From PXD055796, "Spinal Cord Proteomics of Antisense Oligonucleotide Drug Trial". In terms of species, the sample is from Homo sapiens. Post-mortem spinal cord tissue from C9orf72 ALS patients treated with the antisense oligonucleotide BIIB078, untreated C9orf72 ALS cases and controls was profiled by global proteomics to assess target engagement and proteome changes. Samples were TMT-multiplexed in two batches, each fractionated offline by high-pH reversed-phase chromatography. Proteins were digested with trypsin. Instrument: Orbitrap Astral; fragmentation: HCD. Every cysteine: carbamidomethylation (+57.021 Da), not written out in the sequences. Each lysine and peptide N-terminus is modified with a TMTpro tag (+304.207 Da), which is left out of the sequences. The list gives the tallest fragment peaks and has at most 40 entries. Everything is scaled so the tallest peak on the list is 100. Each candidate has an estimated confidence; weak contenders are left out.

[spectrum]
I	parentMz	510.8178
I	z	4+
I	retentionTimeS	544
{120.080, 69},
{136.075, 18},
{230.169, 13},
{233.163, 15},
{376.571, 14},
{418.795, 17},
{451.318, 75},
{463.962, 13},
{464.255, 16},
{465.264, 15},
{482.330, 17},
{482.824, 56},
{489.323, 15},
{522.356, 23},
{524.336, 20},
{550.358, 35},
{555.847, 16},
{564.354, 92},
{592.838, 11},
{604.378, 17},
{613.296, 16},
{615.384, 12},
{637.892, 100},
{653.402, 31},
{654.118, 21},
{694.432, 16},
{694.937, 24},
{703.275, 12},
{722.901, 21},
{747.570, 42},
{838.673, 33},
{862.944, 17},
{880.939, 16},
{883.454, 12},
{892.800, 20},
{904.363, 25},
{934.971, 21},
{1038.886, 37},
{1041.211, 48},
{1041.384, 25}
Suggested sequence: KVQYFLMAK, probability 99%
Formula: C78[13C]21H161N15[15N]6O21S
Monoisotopic mass: 2039.2423 Da
Intensity explained: 48%
From protein: Laforin (EPM2A, O95278)
Residues whose order the peaks leave open: K1-V2
Peaks accounted for: 120.08 (immonium F), 136.08 (immonium Y), 418.80 (b2++), 451.32 (y1), 482.82 (b3++), 522.36 (y2), 555.85 (b4-NH3++), 564.35 (b4++), 637.89 (b5++), 653.40 (y3), 694.43 (b6++), 694.94 (b6++ isotope)